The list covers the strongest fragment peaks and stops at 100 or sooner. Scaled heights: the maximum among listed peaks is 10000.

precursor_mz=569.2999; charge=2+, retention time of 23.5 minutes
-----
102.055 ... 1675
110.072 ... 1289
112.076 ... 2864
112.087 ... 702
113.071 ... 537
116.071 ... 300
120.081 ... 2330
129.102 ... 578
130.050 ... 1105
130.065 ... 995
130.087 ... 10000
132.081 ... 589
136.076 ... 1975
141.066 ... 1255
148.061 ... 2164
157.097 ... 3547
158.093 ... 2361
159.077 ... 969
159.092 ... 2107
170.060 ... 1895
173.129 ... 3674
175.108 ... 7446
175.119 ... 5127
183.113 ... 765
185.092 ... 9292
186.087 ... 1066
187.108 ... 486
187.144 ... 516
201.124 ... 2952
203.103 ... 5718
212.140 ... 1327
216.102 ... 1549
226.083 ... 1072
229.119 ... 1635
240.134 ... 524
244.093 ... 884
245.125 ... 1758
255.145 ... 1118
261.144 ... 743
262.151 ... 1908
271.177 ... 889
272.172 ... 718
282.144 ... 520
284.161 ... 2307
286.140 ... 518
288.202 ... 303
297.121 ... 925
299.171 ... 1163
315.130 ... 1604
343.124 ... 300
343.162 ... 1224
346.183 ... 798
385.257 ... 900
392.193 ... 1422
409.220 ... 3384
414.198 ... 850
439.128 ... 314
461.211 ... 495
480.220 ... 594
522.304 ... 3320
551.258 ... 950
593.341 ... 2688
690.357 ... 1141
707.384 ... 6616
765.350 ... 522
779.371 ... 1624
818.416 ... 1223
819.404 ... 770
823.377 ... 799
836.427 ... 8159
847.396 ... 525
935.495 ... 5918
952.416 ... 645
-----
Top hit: TTVENALFSR
Chance of being right: 99%
Not ruled out: none
Chemical formula: C49H80N14O17
Error: +2.3 ppm
Matched intensity: 65%
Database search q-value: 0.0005
Measured neutral mass: 1136.585 Da
Order not shown by the fragments: none
Identified fragments: 102.06 [immonium E]; 112.09 [immonium R-NH3]; 120.08 [immonium F]; 158.09 [y1-NH3]; 173.13 [internal-TV-CO]; 175.11 [a2]; 175.12 [y1]; 183.11 [internal-TV-H2O]; 185.09 [b2-H2O]; 186.09 [internal-NA]; 201.12 [internal-TV]; 203.10 [b2]; 226.08 [internal-EN-H2O]; 229.12 [internal-VE]; 244.09 [internal-EN]; 245.13 [y2-NH3]; 262.15 [y2]; 284.16 [b3-H2O]; 297.12 [internal-ENA-H2O]; 299.17 [internal-NAL]; 315.13 [internal-ENA]; 343.16 [internal-VEN]; 392.19 [y3-NH3]; 409.22 [y3]; 414.20 [internal-VENA]; 522.30 [y4]; 593.34 [y5]; 690.36 [y6-NH3]; 707.38 [y6]; 818.42 [y7-H2O]; 819.40 [y7-NH3]; 836.43 [y7]; 935.50 [y8]

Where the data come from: Digestion protease: trypsin. The spectra were recorded on Q Exactive.